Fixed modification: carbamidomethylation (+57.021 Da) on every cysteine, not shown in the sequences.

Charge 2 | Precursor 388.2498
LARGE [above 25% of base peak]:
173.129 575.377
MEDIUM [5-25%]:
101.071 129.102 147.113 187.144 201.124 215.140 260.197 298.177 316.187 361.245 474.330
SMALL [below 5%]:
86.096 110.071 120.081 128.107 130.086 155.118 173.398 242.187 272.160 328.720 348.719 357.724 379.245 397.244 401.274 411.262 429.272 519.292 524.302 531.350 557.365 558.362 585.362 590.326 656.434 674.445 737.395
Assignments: 147.113: y1, 260.197: y2, 361.245: y3, 474.330: y4, 575.377: y5, 674.445: y6, 201.124: b2, 129.102: y1-18, 130.086: y1-17, 242.187: y2-18, 557.365: y5-18, 656.434: y6-18, 328.720: y6-18^2, 397.244: b4-18, 173.129: a2, 379.245: p-18^2, 187.144: int TI-28, 215.140: int TI, 298.177: int TIT-18, 316.187: int TIT, 429.272: int TITL, 86.096: Imm-L/I
Call: TVTITLK - almost certain, 99%
Modified residues: none; Molecular formula: C35H66N8O11; Theoretical neutral mass: 774.4851 Da; Explained intensity: 88%; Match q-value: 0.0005; From protein: Periplasmic oligopeptide-binding protein (oppA, A0A0D8FXN5); Protein positions: 126-132; Protein's organism: Ferrimicrobium acidiphilum; Stretches of unproven order: none

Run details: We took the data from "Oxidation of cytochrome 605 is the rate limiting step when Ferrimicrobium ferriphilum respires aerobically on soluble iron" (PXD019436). Taxon: Ferrimicrobium acidiphilum DSM 19497. Conditions of this sample: run type: fraction series; strain: DSM 19497; material: cells; fraction: basic reverse phase fraction 09. Enzyme: trypsin. Recorded with HCD fragmentation (instrument: Orbitrap Fusion).